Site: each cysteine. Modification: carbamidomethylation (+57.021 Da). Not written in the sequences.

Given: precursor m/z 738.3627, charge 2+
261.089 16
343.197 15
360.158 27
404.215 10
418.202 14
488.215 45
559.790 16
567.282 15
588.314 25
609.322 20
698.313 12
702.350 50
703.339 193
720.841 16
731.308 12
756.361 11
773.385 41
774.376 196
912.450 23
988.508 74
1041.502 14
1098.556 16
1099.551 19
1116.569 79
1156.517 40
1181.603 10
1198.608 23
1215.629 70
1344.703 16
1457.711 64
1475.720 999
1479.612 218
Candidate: MEVQK(+86.04)ADGIQDR, 90%
Error: +1.5 ppm
Share of listed intensity explained: 80%
Cleavages seen: 7 of 11
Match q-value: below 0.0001
Measured neutral mass: 1474.711 Da
Order taken from the database: M1-E2, G8-I9, Q10-R12
Fragment matches: 418.202 = y(3) | 588.314 = y(5) | 703.339 = y(6) | 774.376 = y(7) | 988.508 = y(8) | 1116.569 = y(9) | 1215.629 = y(10) | 261.089 = b(2) | 360.158 = b(3) | 488.215 = b(4) | 702.350 = b(5) | 773.385 = b(6) | 1098.556 = y(9)-H2O | 1099.551 = y(9)-NH3 | 1198.608 = y(10)-NH3 | 756.361 = b(6)-NH3 | 1041.502 = b(9)-NH3 | 1475.720 = prec

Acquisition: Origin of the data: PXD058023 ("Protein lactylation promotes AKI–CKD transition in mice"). The biological material was derived from Mus musculus. Recorded for this sample: material: kidney. Proteins were proteolysed with trypsin. Spectrometer: timsTOF Pro. The software merged each recognised isotope cluster into one peak at charge 1.